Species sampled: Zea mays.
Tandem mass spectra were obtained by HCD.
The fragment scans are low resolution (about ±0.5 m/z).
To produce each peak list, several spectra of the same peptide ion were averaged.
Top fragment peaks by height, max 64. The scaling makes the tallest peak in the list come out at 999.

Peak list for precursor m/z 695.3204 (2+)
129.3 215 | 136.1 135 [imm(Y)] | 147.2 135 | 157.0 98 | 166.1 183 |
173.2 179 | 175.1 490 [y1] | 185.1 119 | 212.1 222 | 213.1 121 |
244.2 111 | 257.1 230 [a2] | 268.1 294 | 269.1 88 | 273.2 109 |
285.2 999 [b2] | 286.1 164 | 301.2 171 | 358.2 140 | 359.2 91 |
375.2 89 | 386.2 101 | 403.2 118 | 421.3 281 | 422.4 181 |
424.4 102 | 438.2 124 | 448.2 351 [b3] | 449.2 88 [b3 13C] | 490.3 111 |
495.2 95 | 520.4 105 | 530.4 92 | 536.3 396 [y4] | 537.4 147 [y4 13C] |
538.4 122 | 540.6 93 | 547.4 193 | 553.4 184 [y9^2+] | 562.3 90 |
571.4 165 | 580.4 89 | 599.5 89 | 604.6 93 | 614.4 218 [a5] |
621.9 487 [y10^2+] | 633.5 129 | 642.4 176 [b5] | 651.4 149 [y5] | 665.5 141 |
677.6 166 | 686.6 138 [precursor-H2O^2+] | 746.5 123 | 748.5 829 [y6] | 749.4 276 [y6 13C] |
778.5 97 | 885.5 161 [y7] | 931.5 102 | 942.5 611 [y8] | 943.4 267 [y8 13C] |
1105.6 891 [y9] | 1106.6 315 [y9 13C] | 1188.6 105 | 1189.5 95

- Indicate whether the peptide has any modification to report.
  No, none to report.

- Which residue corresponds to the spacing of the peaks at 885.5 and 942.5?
  The gap is 57.0, which matches glycine (G), residue mass 57.0.

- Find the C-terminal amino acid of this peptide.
  That is arginine (R).

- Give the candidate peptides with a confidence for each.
  FHYGHPDVFDR, 99%

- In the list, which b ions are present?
  b2, b3 and b5.

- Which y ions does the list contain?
  y1, y4, y5, y6, y7, y8, y9 and y10.

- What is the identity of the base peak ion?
  It is b2 at m/z 285.2: the first 2 residues (FH), charge 1+.

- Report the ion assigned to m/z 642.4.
  Ion: b5. m/z: 642.4. Corresponds to the first 5 residues (FHYGH), charge 1+.